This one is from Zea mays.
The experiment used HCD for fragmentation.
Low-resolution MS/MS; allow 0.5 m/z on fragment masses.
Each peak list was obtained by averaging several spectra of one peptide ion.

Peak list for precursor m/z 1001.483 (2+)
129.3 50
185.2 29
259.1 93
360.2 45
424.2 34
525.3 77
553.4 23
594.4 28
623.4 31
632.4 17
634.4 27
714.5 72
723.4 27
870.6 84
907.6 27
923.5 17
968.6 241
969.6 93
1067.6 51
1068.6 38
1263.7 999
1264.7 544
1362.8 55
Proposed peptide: EFEFSVPVVPFDYAEAR
Chance of being right: 90%
Also possible: none
PTMs: none
Elemental formula: C95H132N20O28
Theoretical neutral mass: 2000.9520 Da
Explained intensity: 83%
Order not fixed by the main ion series: E1-F4, P7-V8, P10-R17
Assigned peaks: 259.1 [b2-H2O], 525.3 [a4], 553.4 [b4], 907.6 [a8], 968.6 [y8], 969.6 [y8 isotope], 1067.6 [y9], 1068.6 [y9 isotope], 1263.7 [y11], 1264.7 [y11 isotope], 1362.8 [y12]